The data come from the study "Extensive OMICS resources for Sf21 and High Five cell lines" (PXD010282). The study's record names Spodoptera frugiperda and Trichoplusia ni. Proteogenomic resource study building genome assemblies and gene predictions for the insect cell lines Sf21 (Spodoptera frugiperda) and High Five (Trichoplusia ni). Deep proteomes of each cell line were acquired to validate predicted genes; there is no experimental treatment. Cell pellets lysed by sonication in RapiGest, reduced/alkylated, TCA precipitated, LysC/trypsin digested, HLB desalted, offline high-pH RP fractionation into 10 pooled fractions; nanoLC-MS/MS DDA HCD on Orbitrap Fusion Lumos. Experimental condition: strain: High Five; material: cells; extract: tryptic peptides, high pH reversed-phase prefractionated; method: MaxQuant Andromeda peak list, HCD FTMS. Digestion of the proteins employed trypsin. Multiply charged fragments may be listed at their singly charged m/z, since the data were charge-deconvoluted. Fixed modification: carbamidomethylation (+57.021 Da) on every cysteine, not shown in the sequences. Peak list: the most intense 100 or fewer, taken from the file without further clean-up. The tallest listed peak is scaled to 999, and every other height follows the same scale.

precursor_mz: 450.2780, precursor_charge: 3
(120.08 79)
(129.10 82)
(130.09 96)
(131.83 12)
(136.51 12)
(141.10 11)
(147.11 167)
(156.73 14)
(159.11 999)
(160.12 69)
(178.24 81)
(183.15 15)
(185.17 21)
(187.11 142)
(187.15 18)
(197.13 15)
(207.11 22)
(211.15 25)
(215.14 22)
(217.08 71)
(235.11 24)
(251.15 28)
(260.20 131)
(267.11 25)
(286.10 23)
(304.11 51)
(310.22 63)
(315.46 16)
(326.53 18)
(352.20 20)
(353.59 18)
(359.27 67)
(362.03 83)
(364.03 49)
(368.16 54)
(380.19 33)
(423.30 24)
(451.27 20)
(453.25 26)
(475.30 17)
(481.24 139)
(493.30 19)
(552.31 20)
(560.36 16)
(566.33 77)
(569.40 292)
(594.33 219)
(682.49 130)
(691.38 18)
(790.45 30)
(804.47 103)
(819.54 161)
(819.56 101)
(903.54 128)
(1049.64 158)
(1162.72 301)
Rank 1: SVLTEHLPIVIK - secure, 99%
Calculated monoisotopic mass: 1347.8126 Da
Mass error: -0.3 ppm
Matched intensity: 70%
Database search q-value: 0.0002
From protein: Tubulin-specific chaperone D (LOC113500838, A0A7E5WAT0)
Species: Trichoplusia ni
Residues the ladder does not order: S1-V2, T4-E5, P8-I9
What each peak is: 129.10 = y1-H2O, 130.09 = y1-NH3, 147.11 = y1, 159.11 = a2, 160.12 = a2 M+1, 183.15 = LP-CO internal, 187.11 = b2, 187.15 = LT-CO internal, 197.13 = LT-H2O internal, 211.15 = LP internal, 215.14 = LT internal, 251.15 = HL internal, 260.20 = y2, 267.11 = EH internal, 310.22 = PIV internal, 359.27 = y3, 368.16 = TEH internal, 380.19 = EHL internal, 423.30 = LPIV internal, 481.24 = LTEH internal, 569.40 = y5, 682.49 = y6, 819.54 = y7, 1049.64 = y9, 1162.72 = y10